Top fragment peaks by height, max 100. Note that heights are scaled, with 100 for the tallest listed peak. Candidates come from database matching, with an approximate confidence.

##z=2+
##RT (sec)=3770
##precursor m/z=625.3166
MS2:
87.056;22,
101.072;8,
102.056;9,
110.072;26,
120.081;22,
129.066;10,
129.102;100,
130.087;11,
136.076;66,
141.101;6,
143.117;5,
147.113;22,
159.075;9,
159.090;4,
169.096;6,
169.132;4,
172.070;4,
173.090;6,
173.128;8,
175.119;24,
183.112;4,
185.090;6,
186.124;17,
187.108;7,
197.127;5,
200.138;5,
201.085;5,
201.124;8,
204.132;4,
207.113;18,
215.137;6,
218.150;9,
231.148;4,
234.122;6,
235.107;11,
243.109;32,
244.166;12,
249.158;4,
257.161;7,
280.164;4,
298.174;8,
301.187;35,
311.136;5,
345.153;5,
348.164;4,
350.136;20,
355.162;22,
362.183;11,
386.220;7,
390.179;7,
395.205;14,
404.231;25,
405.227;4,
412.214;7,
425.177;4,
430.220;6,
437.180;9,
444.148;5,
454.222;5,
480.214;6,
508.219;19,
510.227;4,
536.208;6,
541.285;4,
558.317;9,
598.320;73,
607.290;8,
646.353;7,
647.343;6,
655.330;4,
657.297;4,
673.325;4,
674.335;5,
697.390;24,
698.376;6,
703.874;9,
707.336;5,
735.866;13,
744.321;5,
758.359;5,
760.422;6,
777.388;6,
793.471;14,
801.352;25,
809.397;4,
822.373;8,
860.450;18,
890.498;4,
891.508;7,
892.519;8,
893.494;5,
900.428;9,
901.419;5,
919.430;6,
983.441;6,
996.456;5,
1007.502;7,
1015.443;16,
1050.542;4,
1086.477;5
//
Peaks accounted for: y1 = 147.113, y2 = 244.166, y5 = 598.320, y6 = 697.390, y7 = 860.450, b2 = 129.066, b3 = 243.109, b4 = 390.179, y1-H2O = 129.102, y1-NH3 = 130.087, a2 = 101.072, a4 = 362.183, int. PAE[+57.0215] = 355.162, imm. N = 87.056, imm. F = 120.081, imm. Y = 136.076
Top hit: AGNFYVPAE[+57.0215]PK (0.60)
Observed mass: 1248.619 Da

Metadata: Sample source (organism): Homo sapiens. Enzyme: trypsin. Recorded with HCD fragmentation (instrument: Q Exactive HF).